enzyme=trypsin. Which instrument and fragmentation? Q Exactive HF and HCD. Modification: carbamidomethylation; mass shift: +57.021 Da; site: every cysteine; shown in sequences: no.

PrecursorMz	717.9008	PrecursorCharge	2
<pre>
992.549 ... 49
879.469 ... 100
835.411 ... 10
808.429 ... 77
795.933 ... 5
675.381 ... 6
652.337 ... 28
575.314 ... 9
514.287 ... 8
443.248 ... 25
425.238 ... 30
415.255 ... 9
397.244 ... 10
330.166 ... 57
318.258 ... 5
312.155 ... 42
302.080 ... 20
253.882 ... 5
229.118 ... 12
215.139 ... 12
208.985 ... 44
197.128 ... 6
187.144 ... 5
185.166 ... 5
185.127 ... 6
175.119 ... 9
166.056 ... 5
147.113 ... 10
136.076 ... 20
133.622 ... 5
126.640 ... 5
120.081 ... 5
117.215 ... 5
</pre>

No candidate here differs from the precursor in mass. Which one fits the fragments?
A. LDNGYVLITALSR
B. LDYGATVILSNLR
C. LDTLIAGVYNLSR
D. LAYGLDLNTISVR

C; LDTLIAGVYNLSR. Matched b and y ions stand at 2 for A, 2 for B, 8 for C and 2 for D.

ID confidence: 99%
Fragment annotation: 136.076 is imm Y | 175.119 is y1+ | 185.127 is int(IA) | 187.144 is int(TL-CO) | 197.128 is int(TL-H2O) | 215.139 is int(TL) | 229.118 is b2+ | 312.155 is b3-H2O+ | 330.166 is b3+ | 415.255 is a4+ | 425.238 is b4-H2O+ | 443.248 is b4+ | 652.337 is y5+ | 808.429 is y7+ | 879.469 is y8+ | 992.549 is y9+